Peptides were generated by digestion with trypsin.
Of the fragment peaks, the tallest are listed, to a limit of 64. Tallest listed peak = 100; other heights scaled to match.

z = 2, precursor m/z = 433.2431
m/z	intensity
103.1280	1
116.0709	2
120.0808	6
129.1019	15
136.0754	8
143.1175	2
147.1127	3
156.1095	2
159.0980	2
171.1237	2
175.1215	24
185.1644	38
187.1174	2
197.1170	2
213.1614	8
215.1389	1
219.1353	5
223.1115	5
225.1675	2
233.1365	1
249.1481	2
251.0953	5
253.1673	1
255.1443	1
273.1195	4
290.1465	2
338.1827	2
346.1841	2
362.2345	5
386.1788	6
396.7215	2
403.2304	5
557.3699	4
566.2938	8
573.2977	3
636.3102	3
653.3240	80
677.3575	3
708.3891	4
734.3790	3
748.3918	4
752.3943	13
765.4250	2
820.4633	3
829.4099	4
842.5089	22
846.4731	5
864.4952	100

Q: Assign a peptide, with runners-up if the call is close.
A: LVSYLDR
Certainty: 99%

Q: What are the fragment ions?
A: imm. Y (136.0754); y1 (175.1215); a2 (185.1644); b2 (213.1614); y2-NH3 (273.1195); y2 (290.1465); y3 (403.2304); y4 (566.2938); y5 (653.3240); y6-H2O (734.3790); y6 (752.3943)